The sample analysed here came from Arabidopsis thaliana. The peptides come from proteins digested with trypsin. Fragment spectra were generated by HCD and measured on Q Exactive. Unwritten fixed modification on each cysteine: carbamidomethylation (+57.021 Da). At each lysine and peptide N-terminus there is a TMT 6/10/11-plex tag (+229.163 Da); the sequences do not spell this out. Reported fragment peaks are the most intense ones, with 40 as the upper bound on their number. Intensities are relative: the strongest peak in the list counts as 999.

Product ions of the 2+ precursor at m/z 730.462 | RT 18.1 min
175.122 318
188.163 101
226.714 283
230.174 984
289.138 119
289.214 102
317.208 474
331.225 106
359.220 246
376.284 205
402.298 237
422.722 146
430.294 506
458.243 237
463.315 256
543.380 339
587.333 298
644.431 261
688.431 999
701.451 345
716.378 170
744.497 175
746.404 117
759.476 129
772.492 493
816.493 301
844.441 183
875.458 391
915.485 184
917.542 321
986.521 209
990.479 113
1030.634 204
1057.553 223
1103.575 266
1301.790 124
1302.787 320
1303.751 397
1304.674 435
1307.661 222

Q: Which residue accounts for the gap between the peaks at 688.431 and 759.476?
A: Difference 71.045, in line with alanine (A) (residue mass 71.037).

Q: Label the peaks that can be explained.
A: 376.284: y(1), 463.315: y(2), 688.431: y(4), 759.476: y(5), 816.493: y(6), 917.542: y(7), 1030.634: y(8), 317.208: b(1), 430.294: b(2), 543.380: b(3), 644.431: b(4), 701.451: b(5), 772.492: b(6), 289.214: a(1), 402.298: a(2), 744.497: a(6), 230.174: whole tag

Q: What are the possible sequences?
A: {"SILTGAPQSK": "99%"}

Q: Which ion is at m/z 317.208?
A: That peak, m/z 317.208, is b(1): the first residue (S), charge 1+.

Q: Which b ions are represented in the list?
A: b1, b2, b3, b4, b5 and b6.

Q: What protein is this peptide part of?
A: Dynamin-2A (DRP2A, Q9SE83), residues 271 to 280; the same sequence is also encoded elsewhere (other genes: 7).